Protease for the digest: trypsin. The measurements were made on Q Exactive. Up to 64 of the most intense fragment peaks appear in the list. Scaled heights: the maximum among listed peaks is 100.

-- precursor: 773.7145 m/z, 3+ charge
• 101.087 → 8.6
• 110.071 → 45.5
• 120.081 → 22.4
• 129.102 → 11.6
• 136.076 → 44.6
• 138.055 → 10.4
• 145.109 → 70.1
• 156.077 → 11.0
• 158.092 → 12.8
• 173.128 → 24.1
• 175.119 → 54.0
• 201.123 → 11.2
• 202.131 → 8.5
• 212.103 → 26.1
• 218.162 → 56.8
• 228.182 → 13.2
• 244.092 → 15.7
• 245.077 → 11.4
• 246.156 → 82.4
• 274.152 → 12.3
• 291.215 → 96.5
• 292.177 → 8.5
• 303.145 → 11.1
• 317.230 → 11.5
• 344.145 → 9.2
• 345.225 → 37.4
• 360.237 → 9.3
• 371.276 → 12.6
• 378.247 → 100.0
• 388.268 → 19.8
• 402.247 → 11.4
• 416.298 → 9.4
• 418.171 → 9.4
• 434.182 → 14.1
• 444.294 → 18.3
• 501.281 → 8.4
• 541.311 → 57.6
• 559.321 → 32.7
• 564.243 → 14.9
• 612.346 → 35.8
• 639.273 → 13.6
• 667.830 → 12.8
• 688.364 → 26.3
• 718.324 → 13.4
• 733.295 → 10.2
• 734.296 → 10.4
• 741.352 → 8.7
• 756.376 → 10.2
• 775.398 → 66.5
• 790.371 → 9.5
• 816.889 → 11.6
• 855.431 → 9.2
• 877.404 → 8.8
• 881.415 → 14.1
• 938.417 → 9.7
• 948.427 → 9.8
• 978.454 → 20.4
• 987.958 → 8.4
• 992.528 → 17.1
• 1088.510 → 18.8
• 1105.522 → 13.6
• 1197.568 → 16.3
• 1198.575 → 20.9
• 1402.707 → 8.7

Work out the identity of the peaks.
{"136.076": "imm Y", "145.109": "cleaved tag", "212.103": "internal-PN", "218.162": "a1", "244.092": "internal-NE", "245.077": "internal-DE", "246.156": "b1", "291.215": "y1", "317.230": "a2", "344.145": "internal-VDE", "345.225": "b2", "360.237": "y2-H2O", "378.247": "y2", "416.298": "a3", "444.294": "b3", "541.311": "y3", "559.321": "b4", "564.243": "internal-DEYR", "612.346": "y4", "688.364": "b5", "855.431": "y6", "938.417": "y14++", "987.958": "y15++", "1105.522": "b8-NH3", "1197.568": "y9", "1198.575": "y9 M+1"}

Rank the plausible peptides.
[iTRAQ4plex]-TVVDEYRDPNMNEAYSK[iTRAQ4plex] (90%)

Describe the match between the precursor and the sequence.
A theoretical m/z of 773.7104 puts the error at +5.4 ppm.

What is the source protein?
Leucine rich repeat containing 37A (Lrrc37a, B1AWG4), residues 134 to 150.